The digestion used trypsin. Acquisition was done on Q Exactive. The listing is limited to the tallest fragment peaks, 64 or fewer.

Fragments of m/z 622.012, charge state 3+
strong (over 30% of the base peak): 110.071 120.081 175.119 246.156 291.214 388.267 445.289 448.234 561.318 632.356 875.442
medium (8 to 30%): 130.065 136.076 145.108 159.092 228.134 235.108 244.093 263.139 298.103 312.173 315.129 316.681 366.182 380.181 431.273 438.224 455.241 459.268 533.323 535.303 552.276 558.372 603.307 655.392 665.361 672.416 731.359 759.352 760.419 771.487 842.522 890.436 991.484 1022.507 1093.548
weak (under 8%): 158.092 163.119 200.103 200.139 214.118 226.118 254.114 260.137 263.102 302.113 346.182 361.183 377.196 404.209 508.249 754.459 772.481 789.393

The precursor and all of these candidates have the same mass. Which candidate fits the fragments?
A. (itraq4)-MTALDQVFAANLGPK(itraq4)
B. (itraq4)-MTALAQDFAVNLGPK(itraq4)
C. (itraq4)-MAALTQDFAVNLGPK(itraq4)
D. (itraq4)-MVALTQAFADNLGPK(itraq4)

(itraq4)-MTALAQDFAVNLGPK(itraq4), listed as B.

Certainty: 99%
Fragment assignments: 120.081 imm F, 875.442 b7, 445.289 y3, 561.318 b4, 291.214 y1, 388.267 y2, 448.234 b3, 632.356 b5, 672.416 y5, 558.372 y4, 145.108 intact tag, 244.093 QD internal, 1022.507 b8, 760.419 b6, 1093.548 b9, 771.487 y6, 315.129 AQD internal, 228.134 NL internal, 533.323 a4, 842.522 y7, 655.392 y5-NH3, 235.108 DF-CO internal, 214.118 VN internal, 377.196 b2, 263.102 DF internal, 200.139 NL-CO internal, 200.103 AQ internal, 754.459 y6-NH3